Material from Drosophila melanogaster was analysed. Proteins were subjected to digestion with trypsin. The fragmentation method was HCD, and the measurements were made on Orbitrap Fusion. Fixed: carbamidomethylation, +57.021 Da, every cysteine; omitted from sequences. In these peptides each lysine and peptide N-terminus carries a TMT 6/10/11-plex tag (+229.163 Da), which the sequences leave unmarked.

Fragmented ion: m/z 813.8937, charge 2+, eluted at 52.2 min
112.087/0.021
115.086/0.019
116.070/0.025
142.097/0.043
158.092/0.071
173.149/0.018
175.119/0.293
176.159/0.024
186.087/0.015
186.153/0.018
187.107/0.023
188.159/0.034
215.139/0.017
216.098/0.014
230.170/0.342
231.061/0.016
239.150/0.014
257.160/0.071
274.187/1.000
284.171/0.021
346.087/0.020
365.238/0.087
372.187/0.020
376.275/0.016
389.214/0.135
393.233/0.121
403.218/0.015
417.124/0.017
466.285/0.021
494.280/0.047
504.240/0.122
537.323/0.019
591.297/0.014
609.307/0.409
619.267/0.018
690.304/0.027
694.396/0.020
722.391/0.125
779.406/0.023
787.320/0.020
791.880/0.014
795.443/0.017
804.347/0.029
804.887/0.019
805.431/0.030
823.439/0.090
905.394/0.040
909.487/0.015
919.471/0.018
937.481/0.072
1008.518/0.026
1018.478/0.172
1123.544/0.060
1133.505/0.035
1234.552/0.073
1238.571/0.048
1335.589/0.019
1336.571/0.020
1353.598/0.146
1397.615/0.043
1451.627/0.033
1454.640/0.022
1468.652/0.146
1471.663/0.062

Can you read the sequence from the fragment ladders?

The uncharged mass of the precursor at m/z 813.8937 (2+) is 1625.773 Da.

Take water plus a proton (19.018) as the start and read the y series from the C-terminus:
y1 175.119: +156.101 = R
y2 274.187: +99.068 = V
y3 389.214: +115.027 = D
y4 504.240: +115.026 = D
y5 619.267: +115.027 = D
y6 690.304: +71.037 = A
y7 804.347: +114.043 = N
y8 905.394: +101.047 = T
y9 1018.478: +113.084 = L/I
y10 1133.505: +115.027 = D
y11 1234.552: +101.047 = T
Whole peptide (MH+) minus the last y ion: 392.23 = Y with the terminal +229.16

The b-ion series, read from the N-terminus, with a start of 1.007 (one proton):
b1 393.233: +392.226 = Y with the terminal +229.16
b2 494.280: +101.047 = T
b3 609.307: +115.027 = D
b4 722.391: +113.084 = L/I
b5 823.439: +101.048 = T
b6 937.481: +114.042 = N
b7 1008.518: +71.037 = A
b8 1123.544: +115.026 = D
b9 1238.571: +115.027 = D
b10 1353.598: +115.027 = D
Delta (MH+ - H2O - last b): 255.17 = a gap that may be R + V (this step gives no order)

We match the spectrum to YTDLTNADDDVR, calculated mass 1625.774 Da. The ladders do not distinguish L from I.

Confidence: near certain
Fragment assignments:
112.087: imm. R-17
158.092: y1-17
175.119: y1
186.087: internal NA
215.139: internal LT
216.098: internal TN
230.170: tag ion
231.061: internal DD
257.160: y2-17
274.187: y2
346.087: internal DDD
365.238: a1
372.187: y3-17
389.214: y3
393.233: b1
417.124: internal ADDD
466.285: a2
494.280: b2
504.240: y4
591.297: b3-18
609.307: b3
619.267: y5
690.304: y6
694.396: a4
722.391: b4
787.320: y7-17
795.443: a5
804.347: y7
804.887: p-18^2
805.431: b5-18
823.439: b5
905.394: y8
909.487: a6
919.471: b6-18
937.481: b6
1008.518: b7
1018.478: y9
1123.544: b8
1133.505: y10
1234.552: y11
1238.571: b9
1335.589: b10-18
1336.571: b10-17
1353.598: b10